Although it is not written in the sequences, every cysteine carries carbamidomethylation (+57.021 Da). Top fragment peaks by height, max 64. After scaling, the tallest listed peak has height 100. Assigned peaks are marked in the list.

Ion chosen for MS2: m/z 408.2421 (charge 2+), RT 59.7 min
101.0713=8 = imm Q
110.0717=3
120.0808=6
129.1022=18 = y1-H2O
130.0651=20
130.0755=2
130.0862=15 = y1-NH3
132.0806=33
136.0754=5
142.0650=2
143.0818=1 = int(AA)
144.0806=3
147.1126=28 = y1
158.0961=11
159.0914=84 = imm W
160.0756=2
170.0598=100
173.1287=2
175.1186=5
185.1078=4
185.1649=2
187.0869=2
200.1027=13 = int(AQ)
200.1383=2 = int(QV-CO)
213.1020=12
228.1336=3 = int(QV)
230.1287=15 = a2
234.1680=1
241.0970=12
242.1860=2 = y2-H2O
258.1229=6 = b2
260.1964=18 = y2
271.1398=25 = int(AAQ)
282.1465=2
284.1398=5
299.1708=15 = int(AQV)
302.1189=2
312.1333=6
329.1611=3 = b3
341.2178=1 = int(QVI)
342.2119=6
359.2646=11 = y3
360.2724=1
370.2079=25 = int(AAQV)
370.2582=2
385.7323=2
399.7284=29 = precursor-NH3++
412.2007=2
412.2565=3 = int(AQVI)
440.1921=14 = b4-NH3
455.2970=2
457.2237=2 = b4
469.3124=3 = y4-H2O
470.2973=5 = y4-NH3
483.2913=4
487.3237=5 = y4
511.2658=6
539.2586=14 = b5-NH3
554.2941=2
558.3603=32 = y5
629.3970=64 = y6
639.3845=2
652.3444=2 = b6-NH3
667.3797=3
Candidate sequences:
- WAAQVIK (confidence 0.99)
Modified residues: none | Chemical formula: C39H62N10O9 | Theoretical neutral mass: 814.4701 Da | Precursor error: -0.6 ppm | Explained intensity: 63% | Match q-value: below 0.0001 | Taxon: Mus musculus | Order taken from the database: none

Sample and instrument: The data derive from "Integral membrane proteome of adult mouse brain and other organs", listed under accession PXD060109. organism=Mus musculus. Sample conditions: genotype: wild type; material: lung; extract: integral membrane fraction (carbonate-extracted); time: adult. Protein digestion was performed with trypsin.